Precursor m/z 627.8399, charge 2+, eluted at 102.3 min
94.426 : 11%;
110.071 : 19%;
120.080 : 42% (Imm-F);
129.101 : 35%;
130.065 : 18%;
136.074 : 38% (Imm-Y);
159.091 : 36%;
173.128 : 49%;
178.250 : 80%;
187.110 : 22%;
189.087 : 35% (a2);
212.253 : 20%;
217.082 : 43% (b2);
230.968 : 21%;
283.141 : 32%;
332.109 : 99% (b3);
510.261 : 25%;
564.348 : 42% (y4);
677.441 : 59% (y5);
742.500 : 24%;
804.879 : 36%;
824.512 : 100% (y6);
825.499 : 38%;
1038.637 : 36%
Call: SEDVFIIIYR
Estimated confidence: almost certain, 99%
Modifications: none | Molecular formula: C59H91N13O17 | Calculated mass: 1253.6656 Da | Precursor error: -0.3 ppm | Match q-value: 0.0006 | Observed mass: 1253.665 Da | Stretches of unproven order: S1-E2, I7-R10

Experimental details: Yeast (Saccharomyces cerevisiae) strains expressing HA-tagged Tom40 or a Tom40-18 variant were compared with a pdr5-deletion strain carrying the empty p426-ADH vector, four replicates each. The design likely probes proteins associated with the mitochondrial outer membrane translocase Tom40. Enzyme: trypsin. Which fragmentation method? HCD.